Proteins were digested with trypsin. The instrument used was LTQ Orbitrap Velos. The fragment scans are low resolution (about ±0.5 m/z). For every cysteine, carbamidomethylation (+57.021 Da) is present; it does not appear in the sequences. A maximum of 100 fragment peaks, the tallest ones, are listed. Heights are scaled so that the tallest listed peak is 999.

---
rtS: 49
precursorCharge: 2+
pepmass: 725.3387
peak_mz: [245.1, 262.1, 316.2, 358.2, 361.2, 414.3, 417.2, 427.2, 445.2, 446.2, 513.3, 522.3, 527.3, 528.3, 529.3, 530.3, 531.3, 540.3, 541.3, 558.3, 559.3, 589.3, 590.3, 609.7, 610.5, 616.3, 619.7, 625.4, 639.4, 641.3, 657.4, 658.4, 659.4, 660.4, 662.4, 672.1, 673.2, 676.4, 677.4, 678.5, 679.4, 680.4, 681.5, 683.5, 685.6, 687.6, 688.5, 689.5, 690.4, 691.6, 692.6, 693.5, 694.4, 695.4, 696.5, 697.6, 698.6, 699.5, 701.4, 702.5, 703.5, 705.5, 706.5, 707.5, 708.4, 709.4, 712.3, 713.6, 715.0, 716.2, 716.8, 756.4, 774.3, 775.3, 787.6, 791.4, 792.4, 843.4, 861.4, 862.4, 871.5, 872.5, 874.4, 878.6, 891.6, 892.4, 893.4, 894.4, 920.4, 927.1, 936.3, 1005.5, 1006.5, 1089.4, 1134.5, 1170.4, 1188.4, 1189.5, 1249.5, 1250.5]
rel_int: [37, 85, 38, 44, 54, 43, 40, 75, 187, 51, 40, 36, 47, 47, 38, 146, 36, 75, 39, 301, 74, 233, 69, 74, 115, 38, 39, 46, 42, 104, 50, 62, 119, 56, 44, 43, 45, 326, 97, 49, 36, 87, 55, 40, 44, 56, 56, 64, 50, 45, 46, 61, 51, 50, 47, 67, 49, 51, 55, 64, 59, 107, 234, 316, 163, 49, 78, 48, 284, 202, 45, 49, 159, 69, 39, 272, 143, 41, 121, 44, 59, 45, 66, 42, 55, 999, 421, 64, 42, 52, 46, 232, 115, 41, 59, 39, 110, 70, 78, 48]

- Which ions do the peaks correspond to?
  262.1 (y2 +DK), 361.2 (y3 +V), 589.3 (y5 +PM), 676.4 (y6 +S), 791.4 (y7 +D), 892.4 (y8 +T), 1005.5 (y9 +I), 1134.5 (y10 +E), 1249.5 (y11 +D), 316.2 (b3 +LSD), 445.2 (b4 +E), 558.3 (b5 +I), 659.4 (b6 +T), 774.3 (b7 +D), 861.4 (b8 +S), 1089.4 (b10 +PM), 1188.4 (b11 +V), 245.1 (y2-17), 874.4 (y8-18), 427.2 (b4-18), 540.3 (b5-18), 641.3 (b6-18), 756.4 (b7-18), 843.4 (b8-18), 1170.4 (b11-18), 417.2 (a4), 530.3 (a5), 446.2 (b4 13C), 559.3 (b5 13C), 590.3 (y5 13C), 660.4 (b6 13C), 677.4 (y6 13C), 775.3 (b7 13C), 792.4 (y7 13C), 862.4 (b8 13C), 893.4 (y8 13C), 1006.5 (y9 13C), 1189.5 (b11 13C), 1250.5 (y11 13C)

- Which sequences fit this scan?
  {"LSDEITDSPMVDK": "confident"}